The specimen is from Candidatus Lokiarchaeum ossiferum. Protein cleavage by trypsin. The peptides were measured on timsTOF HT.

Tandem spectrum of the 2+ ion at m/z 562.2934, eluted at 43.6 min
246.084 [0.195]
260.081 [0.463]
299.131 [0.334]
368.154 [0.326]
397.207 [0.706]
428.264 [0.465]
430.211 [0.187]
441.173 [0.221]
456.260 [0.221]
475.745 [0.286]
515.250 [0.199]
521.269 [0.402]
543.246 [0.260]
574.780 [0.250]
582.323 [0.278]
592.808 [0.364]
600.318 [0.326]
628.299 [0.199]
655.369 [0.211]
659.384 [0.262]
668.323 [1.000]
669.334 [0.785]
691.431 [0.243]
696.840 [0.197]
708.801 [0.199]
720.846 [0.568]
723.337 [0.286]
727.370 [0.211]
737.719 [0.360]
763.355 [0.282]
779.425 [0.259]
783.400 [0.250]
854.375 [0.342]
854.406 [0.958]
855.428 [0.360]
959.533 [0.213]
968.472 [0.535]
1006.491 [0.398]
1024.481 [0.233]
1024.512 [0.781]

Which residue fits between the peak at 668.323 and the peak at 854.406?
A gap of 186.083 fits tryptophan (W), residue mass 186.079.

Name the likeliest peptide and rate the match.
VGLWDGVYSK
Match probability: 0.99

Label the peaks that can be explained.
668.32  y6
854.41  y7
1024.51  y9
397.21  y3
428.26  a4
1006.49  y9-H2O
456.26  b4
727.37  b7
628.30  b6